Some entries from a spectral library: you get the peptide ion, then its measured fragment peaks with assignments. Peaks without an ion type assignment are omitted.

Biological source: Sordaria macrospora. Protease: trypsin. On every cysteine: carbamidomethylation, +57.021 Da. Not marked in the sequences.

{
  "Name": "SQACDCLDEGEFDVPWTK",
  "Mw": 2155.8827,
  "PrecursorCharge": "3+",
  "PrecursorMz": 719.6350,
  "productMz": [159.076, 187.071, 199.072, 216.098, 217.080, 229.119, 230.149, 232.074, 235.108, 245.077, 248.160, 256.146, 263.103, 276.064, 284.139, 287.135, 302.098, 347.102, 385.187, 389.149, 434.240, 436.093, 447.166, 449.164, 504.175, 513.280, 531.292, 544.180, 562.192, 612.352, 630.360, 704.219, 722.223, 745.391, 892.455, 950.333, 1021.490, 1078.520, 1119.371, 1136.392],
  "rel": [1.6, 9.2, 1.4, 15.6, 1.4, 3.8, 4.8, 1.8, 2.7, 9.8, 12.4, 7.2, 6.8, 5.9, 14.3, 9.7, 3.1, 3.3, 11.4, 3.8, 7.3, 4.5, 6.0, 1.6, 1.9, 6.3, 100.0, 1.6, 6.9, 2.1, 25.1, 1.9, 11.7, 23.3, 28.8, 9.5, 5.2, 7.3, 1.4, 1.6],
  "annotation": ["int(EG-CO)", "int(EG)", "b(2)-NH3+", "b(2)+", "int(DE-CO)", "int(LD)", "y(2)-H2O+", "int(AC)", "int(FD-CO)", "int(DE)", "y(2)+", "int(PW-CO)", "int(FD)", "int(CD)", "int(PW)", "b(3)+", "int(DEG)", "int(ACD)", "int(PWT)", "int(DCL)", "y(3)+", "int(CDC)", "b(4)+", "int(GEFD)", "int(DCLD)", "y(4)-H2O+", "y(4)+", "b(5)-H2O+", "b(5)+", "y(5)-H2O+", "y(5)+", "b(6)-H2O+", "b(6)+", "y(6)+", "y(7)+", "b(8)+", "y(8)+", "y(9)+", "b(10)-NH3+", "b(10)+"]
}
Posterior probability: 99%

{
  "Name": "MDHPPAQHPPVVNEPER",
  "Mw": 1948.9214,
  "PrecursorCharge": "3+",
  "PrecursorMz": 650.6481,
  "productMz": [169.134, 175.118, 195.112, 197.128, 235.118, 253.092, 266.150, 297.154, 366.124, 384.134, 384.185, 394.208, 401.214, 457.699, 470.247, 518.774, 522.938, 531.267, 568.623, 587.302, 628.316, 644.298, 644.644, 735.381, 743.365, 759.328, 774.896, 777.336, 783.904, 842.425, 886.399, 896.385, 914.390, 939.487, 1036.536, 1173.592],
  "rel": [4.0, 14.4, 2.1, 6.0, 8.9, 5.7, 2.4, 2.7, 15.0, 32.6, 3.4, 13.0, 17.8, 5.8, 13.9, 72.8, 6.3, 31.6, 5.3, 3.0, 2.5, 12.1, 2.6, 14.6, 17.4, 2.5, 2.1, 17.2, 89.4, 12.8, 12.0, 3.6, 21.6, 58.2, 100.0, 10.3],
  "annotation": ["int(PV-CO)", "y(1)+", "int(PP)", "int(PV)", "int(HP)", "int(DH)", "int(PPA)", "int(PAQ)", "b(3)-H2O+", "b(3)+", "y(3)-NH3+", "int(PPAQ)", "y(3)+", "b(8)++", "y(8)++", "y(9)++", "y(14)+++", "int(PPAQH)", "y(15)+++", "y(10)++", "int(PPAQHP)", "y(5)+", "precursor-H2O+++", "y(13)++", "y(6)+", "b(7)-H2O+", "y(14)-H2O++", "b(7)+", "y(14)++", "y(7)+", "a(8)+", "b(8)-H2O+", "b(8)+", "y(8)+", "y(9)+", "y(10)+"]
}
Posterior probability: 99%

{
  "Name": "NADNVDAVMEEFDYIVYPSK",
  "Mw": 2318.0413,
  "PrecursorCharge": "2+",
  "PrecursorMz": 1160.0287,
  "productMz": [169.058, 186.087, 214.118, 216.134, 230.077, 234.145, 283.102, 286.138, 301.113, 313.186, 329.146, 331.197, 398.128, 400.182, 415.155, 444.172, 476.253, 486.231, 494.260, 497.197, 514.225, 593.329, 612.223, 629.252, 683.263, 700.288, 706.412, 782.326, 799.348, 869.469, 930.403, 984.493, 1059.439, 1131.563, 1260.593, 1261.606, 1389.651, 1390.664, 1520.708, 1619.747, 1805.846],
  "rel": [5.6, 27.5, 6.2, 4.8, 8.2, 16.0, 3.4, 3.6, 14.4, 7.1, 7.0, 100.0, 9.6, 12.8, 23.1, 5.2, 6.0, 5.4, 78.7, 19.5, 39.3, 27.6, 6.1, 7.2, 32.1, 12.2, 7.7, 19.1, 12.2, 15.3, 3.9, 5.1, 3.9, 11.1, 10.1, 11.0, 16.3, 19.2, 27.3, 6.7, 6.2],
  "annotation": ["b(2)-NH3+", "b(2)+", "int(NV)", "y(2)-H2O+", "int(DN)", "y(2)+", "b(3)-H2O+", "int(VDA)", "b(3)+", "y(3)-H2O+", "int(DNV)", "y(3)+", "b(4)-NH3+", "int(ADNV)", "b(4)+", "int(DNVD)", "y(4)-H2O+", "a(5)+", "y(4)+", "b(5)-NH3+", "b(5)+", "y(5)+", "b(6)-NH3+", "b(6)+", "b(7)-NH3+", "b(7)+", "y(6)+", "b(8)-NH3+", "b(8)+", "y(7)+", "b(9)+", "y(8)+", "b(10)+", "y(9)+", "y(10)+", "y(10)+ 13C", "y(11)+", "y(11)+ 13C", "y(12)+", "y(13)+", "y(15)+"]
}
Posterior probability: 99%

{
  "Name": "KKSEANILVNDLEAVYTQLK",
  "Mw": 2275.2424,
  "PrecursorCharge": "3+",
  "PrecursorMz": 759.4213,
  "productMz": [185.165, 199.180, 201.124, 202.083, 213.160, 214.119, 227.176, 228.134, 229.118, 230.077, 260.198, 299.171, 329.145, 343.161, 371.229, 375.167, 388.256, 393.175, 435.222, 442.231, 489.303, 544.314, 606.832, 641.327, 652.366, 658.352, 743.440, 751.435, 754.409, 771.436, 822.472, 856.521, 867.494, 884.520, 933.497, 951.512, 983.591, 1064.593, 1179.624, 1212.655, 1276.643, 1293.666, 1392.745],
  "rel": [13.9, 2.3, 5.2, 2.3, 8.9, 5.3, 3.5, 4.4, 3.4, 10.6, 6.7, 2.8, 14.1, 10.2, 6.2, 4.2, 6.8, 7.4, 2.3, 7.1, 32.3, 3.0, 8.3, 3.6, 74.2, 21.7, 13.1, 55.0, 15.4, 73.6, 95.0, 5.5, 6.1, 54.5, 17.3, 100.0, 36.1, 35.2, 27.8, 11.7, 7.0, 46.1, 21.4],
  "annotation": ["int(LV-CO)", "int(IL-CO)", "int(DL-CO)", "int(ND-CO)", "int(LV)", "int(VN)", "int(IL)", "b(4)-H2O++", "int(DL)", "int(ND)", "y(2)+", "int(ANI)", "int(VND)", "int(NDL)", "y(3)-NH3+", "int(YTQ-H2O)", "y(3)+", "int(YTQ)", "int(AVYT)", "int(LVND)", "y(4)+", "b(5)+", "b(11)++", "b(6)-NH3+", "y(5)+", "b(6)+", "a(7)+", "y(6)+", "b(7)-NH3+", "b(7)+", "y(7)+", "a(8)+", "b(8)-NH3+", "b(8)+", "y(8)-H2O+", "y(8)+", "b(9)+", "y(9)+", "y(10)+", "b(11)+", "y(11)-NH3+", "y(11)+", "y(12)+"]
}
Posterior probability: 99%

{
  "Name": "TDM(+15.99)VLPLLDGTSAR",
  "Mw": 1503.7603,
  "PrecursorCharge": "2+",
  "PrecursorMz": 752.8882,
  "productMz": [175.119, 219.116, 247.111, 263.071, 346.107, 360.194, 362.139, 364.117, 435.190, 445.176, 463.186, 491.257, 512.271, 548.275, 558.261, 576.268, 606.286, 719.369, 832.447, 911.494, 912.484, 929.505, 1042.593, 1141.655],
  "rel": [1.5, 2.5, 4.4, 2.8, 1.7, 2.8, 2.3, 19.8, 6.0, 2.6, 15.0, 12.7, 4.3, 4.5, 2.1, 2.9, 3.5, 3.6, 2.0, 2.8, 1.6, 100.0, 20.3, 5.4],
  "annotation": ["y(1)+", "int(M(+15.99)V-CO)", "int(M(+15.99)V)", "int(DM(+15.99))", "b(3)-H2O+", "int(M(+15.99)VL)", "int(DM(+15.99)V)", "b(3)+", "a(4)+", "b(4)-H2O+", "b(4)+", "y(5)+", "b(5)-CH4SO+", "a(5)+", "b(5)-H2O+", "b(5)+", "y(6)+", "y(7)+", "y(8)+", "y(9)-H2O+", "y(9)-NH3+", "y(9)+", "y(10)+", "y(11)+"]
}
Posterior probability: 99%

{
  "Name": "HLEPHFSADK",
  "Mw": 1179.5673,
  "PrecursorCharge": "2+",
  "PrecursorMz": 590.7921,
  "productMz": [84.081, 86.097, 110.072, 120.081, 129.102, 130.086, 147.113, 223.155, 235.119, 251.150, 262.140, 307.655, 333.177, 362.182, 364.160, 380.192, 382.185, 401.201, 420.208, 424.706, 451.215, 469.220, 517.742, 540.255, 567.278, 614.307, 655.281, 704.336, 761.365, 783.376, 801.388, 912.421, 930.430, 1034.462, 1043.510],
  "rel": [19.0, 13.6, 100.0, 6.0, 25.6, 11.4, 20.9, 59.7, 12.5, 76.6, 16.7, 8.8, 7.7, 55.8, 2.9, 23.1, 3.1, 3.2, 15.6, 7.3, 3.2, 2.8, 12.0, 5.2, 19.1, 11.3, 10.4, 15.3, 6.1, 8.6, 71.6, 19.2, 29.7, 5.4, 25.8],
  "annotation": ["K-NH3 immonium", "L/I immonium", "H immonium", "F immonium", "y(1)-H2O+", "y(1)-NH3+", "y(1)+", "a(2)+", "int(PH)", "b(2)+", "y(2)+", "b(5)++", "y(3)+", "b(3)-H2O+", "int(EPH)", "b(3)+", "int(PHF)", "y(7)++", "y(4)+", "b(7)++", "b(8)-H2O++", "int(PHFS)", "b(9)++", "int(PHFSA)", "y(5)+", "b(5)+", "int(PHFSAD)", "y(6)+", "b(6)+", "y(7)-H2O+", "y(7)+", "y(8)-H2O+", "y(8)+", "b(9)+", "y(9)+"]
}
Posterior probability: 99%